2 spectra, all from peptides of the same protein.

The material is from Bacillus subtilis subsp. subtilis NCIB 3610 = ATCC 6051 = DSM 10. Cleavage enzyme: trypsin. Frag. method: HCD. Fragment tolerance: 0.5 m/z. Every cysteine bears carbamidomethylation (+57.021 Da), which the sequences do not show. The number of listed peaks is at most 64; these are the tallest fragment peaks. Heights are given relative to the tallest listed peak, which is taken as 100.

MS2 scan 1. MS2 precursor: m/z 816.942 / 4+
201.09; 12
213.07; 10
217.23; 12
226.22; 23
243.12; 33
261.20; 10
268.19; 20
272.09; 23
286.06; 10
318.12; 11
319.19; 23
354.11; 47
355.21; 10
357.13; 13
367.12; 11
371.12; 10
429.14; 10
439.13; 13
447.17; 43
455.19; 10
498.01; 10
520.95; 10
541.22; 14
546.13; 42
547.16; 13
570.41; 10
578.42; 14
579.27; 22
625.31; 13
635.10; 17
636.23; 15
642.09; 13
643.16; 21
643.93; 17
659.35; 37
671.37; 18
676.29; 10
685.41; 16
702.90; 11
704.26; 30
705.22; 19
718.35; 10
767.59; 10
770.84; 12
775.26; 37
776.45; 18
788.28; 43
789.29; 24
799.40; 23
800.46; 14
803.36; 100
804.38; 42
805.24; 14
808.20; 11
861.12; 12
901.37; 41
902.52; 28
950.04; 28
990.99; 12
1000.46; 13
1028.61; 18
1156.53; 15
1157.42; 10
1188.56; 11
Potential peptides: {"RLTIGYVPQQISSFNAGFPSTVLELVQSGR": "99%"}
Peak assignments: 243.12 -> b(4)^2, 319.19 -> y(3), 354.11 -> b(3)-17, 355.21 -> b(3)-17 iso1, 371.12 -> b(3), 429.14 -> y(4)-18, 447.17 -> y(4), 541.22 -> b(5), 546.13 -> y(5), 547.16 -> y(5) iso1, 659.35 -> y(6), 676.29 -> a(6), 704.26 -> b(6), 788.28 -> y(7), 789.29 -> y(7) iso1, 803.36 -> b(7), 804.38 -> b(7) iso1, 901.37 -> y(8), 902.52 -> y(8) iso1, 1000.46 -> y(9), 1028.61 -> b(9), 1156.53 -> b(10), 1157.42 -> b(10) iso1, 1188.56 -> y(11)

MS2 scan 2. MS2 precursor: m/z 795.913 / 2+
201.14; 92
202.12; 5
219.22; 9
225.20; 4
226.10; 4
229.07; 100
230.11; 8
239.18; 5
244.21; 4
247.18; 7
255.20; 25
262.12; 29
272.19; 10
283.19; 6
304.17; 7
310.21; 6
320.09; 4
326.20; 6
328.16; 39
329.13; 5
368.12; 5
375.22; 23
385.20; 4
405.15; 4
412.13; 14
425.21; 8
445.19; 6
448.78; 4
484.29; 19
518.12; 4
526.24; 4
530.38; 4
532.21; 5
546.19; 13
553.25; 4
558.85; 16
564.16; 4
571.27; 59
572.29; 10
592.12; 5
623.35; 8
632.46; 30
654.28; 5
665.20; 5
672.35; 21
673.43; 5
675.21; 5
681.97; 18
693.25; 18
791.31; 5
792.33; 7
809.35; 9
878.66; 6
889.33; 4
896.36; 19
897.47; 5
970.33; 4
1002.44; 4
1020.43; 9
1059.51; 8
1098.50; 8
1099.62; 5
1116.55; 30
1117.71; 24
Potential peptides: {"DIVFGYSHTPVLDK": "99%"}
Peak assignments: 201.14 -> a(2), 229.07 -> b(2), 262.12 -> y(2), 310.21 -> b(3)-18, 328.16 -> b(3), 375.22 -> y(3), 405.15 -> y(7)^2, 448.78 -> y(8)^2, 530.38 -> y(9)^2, 532.21 -> b(5), 553.25 -> y(5)-18, 558.85 -> y(10)^2, 571.27 -> y(5), 572.29 -> y(5) iso1, 632.46 -> y(11)^2, 654.28 -> y(6)-18, 672.35 -> y(6), 673.43 -> y(6) iso1, 681.97 -> y(12)^2, 791.31 -> y(7)-18, 792.33 -> y(7)-17, 809.35 -> y(7), 896.36 -> y(8), 897.47 -> y(8) iso1, 1002.44 -> b(9)-18, 1020.43 -> b(9), 1059.51 -> y(9), 1098.50 -> y(10)-18, 1099.62 -> y(10)-18 iso1, 1116.55 -> y(10), 1117.71 -> y(10) iso1

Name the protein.
High-affinity zinc uptake system ATP-binding protein ZnuC (znuC, O34946).

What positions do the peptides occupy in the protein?
DIVFGYSHTPVLDK (8-21), RLTIGYVPQQISSFNAGFPSTVLELVQSGR (71-100).

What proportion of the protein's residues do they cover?
19% coverage, from 44 of 231 residues.